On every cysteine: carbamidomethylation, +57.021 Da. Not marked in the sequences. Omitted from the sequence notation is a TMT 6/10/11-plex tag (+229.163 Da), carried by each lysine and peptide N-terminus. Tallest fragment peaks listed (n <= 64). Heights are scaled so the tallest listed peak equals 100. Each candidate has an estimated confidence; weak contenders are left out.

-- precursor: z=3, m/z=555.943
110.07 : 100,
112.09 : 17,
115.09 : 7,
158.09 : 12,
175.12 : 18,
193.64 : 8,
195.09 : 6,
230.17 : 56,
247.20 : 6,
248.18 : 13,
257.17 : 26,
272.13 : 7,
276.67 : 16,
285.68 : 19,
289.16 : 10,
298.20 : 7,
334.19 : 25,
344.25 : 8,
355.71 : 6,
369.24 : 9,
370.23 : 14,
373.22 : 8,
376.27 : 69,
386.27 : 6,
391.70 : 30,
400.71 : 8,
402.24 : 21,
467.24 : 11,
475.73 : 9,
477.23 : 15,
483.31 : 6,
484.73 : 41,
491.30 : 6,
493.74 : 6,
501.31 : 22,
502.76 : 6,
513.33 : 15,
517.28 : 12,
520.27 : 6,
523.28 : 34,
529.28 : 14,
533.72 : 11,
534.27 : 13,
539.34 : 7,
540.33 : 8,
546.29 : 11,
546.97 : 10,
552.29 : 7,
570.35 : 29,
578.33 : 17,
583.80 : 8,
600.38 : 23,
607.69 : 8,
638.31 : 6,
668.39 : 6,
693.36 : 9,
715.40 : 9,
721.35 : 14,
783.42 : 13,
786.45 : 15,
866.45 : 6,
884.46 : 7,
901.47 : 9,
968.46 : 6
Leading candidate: RPS[Phospho]DDADVVLGGR
Match probability: 99%
Lower-ranked matches: nothing close
Modified residues: phosphorylation on S3; Elemental formula: C63[13C]4H114N20[15N]O26P; Intensity explained: 42%; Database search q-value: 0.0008; Protein match: Uncharacterized protein (CHLRE_13g567500v5, A0A2K3CZI3); Taxon: Chlamydomonas reinhardtii; Neutral mass: 1664.807 Da; Order taken from the database: P2-D4
Interpreted peaks: {"112.09": "imm. R-NH3", "158.09": "y1-NH3", "175.12": "y1", "193.64": "b1²⁺", "230.17": "intact tag", "272.13": "y3-NH3", "276.67": "b3-H3PO4²⁺", "289.16": "y3", "334.19": "b4-H3PO4²⁺", "386.27": "b1", "391.70": "b5-H3PO4²⁺", "402.24": "y4", "484.73": "b7-H3PO4²⁺", "501.31": "y5", "523.28": "precursor-H3PO4³⁺", "533.72": "b7²⁺", "534.27": "b8-H3PO4²⁺", "583.80": "b9-H3PO4²⁺", "600.38": "y6", "715.40": "y7", "786.45": "y8", "901.47": "y9", "968.46": "b7-H3PO4"}

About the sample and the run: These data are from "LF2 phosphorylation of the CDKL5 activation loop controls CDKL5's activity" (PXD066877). Source species: Chlamydomonas reinhardtii. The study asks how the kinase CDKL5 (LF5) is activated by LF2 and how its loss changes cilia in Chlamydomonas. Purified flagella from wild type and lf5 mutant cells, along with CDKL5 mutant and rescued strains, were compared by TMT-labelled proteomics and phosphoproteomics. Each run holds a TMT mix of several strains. Conditions of this sample: method: TMT 6-plex, Q Exactive Plus. Proteolysis: trypsin. Fragmented using HCD.